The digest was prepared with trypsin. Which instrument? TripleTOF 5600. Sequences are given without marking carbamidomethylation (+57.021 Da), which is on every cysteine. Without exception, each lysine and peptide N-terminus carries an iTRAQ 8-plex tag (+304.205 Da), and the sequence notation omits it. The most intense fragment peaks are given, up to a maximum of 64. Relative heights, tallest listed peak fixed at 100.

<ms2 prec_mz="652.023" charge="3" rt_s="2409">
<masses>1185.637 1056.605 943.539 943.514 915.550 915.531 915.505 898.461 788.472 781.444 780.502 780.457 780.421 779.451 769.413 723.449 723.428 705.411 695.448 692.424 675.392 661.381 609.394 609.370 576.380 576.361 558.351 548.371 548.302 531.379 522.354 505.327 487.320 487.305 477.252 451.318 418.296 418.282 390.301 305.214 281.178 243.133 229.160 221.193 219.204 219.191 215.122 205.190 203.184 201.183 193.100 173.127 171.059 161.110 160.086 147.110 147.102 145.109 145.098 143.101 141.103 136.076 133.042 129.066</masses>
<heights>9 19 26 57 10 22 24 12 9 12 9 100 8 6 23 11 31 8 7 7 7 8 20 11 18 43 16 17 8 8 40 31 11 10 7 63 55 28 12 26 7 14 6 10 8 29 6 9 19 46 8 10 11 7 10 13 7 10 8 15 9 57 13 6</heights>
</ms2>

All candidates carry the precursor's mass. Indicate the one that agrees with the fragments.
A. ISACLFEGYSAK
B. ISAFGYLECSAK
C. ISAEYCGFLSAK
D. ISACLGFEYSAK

ISAFGYLECSAK, option B. Matches (b and y ions) = 6 for A, 13 for B, 7 for C and 6 for D.

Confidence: 0.99
Fragment matches:
m/z 133.042: C(cam) immonium
m/z 136.076: Y immonium
m/z 243.133: int(LE)
m/z 305.214: whole tag
m/z 390.301: a1
m/z 418.296: b1
m/z 451.318: y1
m/z 487.320: b2-H2O
m/z 505.327: b2
m/z 522.354: y2
m/z 548.371: a3
m/z 558.351: b3-H2O
m/z 576.361: b3
m/z 609.394: y3
m/z 705.411: b4-H2O
m/z 723.428: b4
m/z 769.413: y4
m/z 780.457: b5
m/z 898.461: y5
m/z 943.514: b6
m/z 1056.605: b7
m/z 1185.637: b8